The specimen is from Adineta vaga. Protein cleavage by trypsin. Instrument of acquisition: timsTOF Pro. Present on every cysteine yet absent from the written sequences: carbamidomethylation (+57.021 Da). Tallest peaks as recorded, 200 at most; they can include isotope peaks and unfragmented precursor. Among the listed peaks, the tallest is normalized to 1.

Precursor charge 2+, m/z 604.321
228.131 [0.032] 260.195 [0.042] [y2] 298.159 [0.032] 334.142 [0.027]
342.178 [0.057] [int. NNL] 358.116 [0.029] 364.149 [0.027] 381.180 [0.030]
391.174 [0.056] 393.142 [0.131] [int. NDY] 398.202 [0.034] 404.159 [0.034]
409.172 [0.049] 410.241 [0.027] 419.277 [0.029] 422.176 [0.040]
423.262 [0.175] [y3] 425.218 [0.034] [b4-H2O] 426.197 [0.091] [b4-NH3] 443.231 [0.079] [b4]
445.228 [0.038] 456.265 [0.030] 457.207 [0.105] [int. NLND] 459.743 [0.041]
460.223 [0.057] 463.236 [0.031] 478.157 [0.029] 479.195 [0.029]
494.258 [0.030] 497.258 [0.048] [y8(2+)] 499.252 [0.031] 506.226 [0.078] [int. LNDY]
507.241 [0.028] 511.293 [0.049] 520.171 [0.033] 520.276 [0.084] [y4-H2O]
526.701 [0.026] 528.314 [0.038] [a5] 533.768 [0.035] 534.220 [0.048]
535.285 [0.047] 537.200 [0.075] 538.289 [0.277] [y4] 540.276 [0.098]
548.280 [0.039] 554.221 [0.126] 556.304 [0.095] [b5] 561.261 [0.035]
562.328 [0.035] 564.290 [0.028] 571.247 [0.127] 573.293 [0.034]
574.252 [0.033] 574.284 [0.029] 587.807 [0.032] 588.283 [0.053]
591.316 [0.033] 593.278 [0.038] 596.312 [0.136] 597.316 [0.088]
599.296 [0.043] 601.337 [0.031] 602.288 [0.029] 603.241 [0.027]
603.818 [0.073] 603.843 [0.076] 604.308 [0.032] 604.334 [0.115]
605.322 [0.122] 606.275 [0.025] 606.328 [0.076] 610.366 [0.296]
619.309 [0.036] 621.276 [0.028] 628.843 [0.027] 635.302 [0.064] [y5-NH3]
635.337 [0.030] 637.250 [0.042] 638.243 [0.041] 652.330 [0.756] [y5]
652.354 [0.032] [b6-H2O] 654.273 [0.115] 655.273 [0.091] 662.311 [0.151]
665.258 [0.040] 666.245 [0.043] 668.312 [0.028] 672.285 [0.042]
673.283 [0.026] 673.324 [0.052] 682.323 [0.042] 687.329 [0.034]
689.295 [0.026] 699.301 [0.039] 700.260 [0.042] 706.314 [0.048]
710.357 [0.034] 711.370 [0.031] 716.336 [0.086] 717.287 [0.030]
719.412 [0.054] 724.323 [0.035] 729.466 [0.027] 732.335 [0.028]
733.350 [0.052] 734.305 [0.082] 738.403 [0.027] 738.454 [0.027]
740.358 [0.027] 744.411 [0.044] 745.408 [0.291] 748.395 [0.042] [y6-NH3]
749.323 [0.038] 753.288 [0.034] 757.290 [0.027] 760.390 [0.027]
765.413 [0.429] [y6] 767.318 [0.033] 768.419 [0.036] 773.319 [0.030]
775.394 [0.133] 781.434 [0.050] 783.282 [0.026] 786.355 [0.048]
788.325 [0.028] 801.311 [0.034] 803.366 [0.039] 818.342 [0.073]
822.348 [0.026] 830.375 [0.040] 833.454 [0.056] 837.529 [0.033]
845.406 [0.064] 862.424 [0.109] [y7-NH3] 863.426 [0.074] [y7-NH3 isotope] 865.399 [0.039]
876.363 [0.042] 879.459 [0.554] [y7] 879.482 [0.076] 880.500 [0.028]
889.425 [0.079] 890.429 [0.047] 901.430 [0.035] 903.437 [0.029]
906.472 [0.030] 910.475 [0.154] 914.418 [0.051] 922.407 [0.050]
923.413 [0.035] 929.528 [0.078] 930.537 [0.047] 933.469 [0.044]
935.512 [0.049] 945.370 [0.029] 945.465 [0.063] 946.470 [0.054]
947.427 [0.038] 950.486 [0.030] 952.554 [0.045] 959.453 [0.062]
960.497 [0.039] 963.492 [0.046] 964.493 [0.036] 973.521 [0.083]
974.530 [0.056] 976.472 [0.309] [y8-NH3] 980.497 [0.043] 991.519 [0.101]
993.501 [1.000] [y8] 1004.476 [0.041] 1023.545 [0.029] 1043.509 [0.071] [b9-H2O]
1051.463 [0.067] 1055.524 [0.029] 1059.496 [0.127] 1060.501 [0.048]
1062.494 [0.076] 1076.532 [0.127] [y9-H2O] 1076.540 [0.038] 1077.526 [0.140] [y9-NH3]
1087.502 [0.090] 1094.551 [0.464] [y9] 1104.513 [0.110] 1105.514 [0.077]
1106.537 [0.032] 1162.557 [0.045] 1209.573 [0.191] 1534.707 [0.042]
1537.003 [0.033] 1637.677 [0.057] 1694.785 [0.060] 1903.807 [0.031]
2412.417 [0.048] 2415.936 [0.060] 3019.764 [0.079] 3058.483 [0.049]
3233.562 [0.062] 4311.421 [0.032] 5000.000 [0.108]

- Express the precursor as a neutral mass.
  1206.627 Da, obtained as 2 × (m/z − 1.00728).

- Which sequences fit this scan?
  {"LTNNLNDYLK": 0.99}
Further peaks fit a co-eluting peptide: FAGTNIAGSPFK, charge 2, m/z 605.32; its peaks: 535.285 y5, 604.308 b6, 606.328 y6, 719.412 y7, 833.454 y8, 991.519 y10